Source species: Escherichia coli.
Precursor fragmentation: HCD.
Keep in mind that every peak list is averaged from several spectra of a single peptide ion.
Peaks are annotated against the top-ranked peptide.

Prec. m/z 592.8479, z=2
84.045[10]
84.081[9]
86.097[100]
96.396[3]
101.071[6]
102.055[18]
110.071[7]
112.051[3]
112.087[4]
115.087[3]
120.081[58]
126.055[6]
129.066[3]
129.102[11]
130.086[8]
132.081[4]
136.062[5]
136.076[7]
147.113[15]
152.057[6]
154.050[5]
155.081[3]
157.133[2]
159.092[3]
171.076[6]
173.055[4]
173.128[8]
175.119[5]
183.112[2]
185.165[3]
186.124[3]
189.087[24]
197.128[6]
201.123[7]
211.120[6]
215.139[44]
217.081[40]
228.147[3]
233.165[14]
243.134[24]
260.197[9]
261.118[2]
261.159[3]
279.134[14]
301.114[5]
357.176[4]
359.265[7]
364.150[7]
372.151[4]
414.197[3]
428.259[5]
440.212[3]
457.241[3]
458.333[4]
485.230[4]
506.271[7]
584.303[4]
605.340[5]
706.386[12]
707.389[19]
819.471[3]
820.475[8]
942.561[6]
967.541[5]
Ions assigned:
y1+ +K	147.113
y2+ +L	260.197
y3+ +V	359.265
y4+ +V	458.333
y9+	942.561
b2+ +LE	243.134
y1-H2O+	129.102
y1-NH3+	130.086
a2+	215.139
internal GDQ	301.114
internal DQL	357.176
internal AGDQ	372.151
internal GDQL	414.197
imm. E-H2O	84.045
imm. K-NH3	84.081
imm. L/I	86.097
imm. Q	101.071
imm. E	102.055
Possible sequences:
1. LEAGDQLVVLK, probability 99%
Explained intensity: 45% | Order taken from the database: L1-E2, A3-L7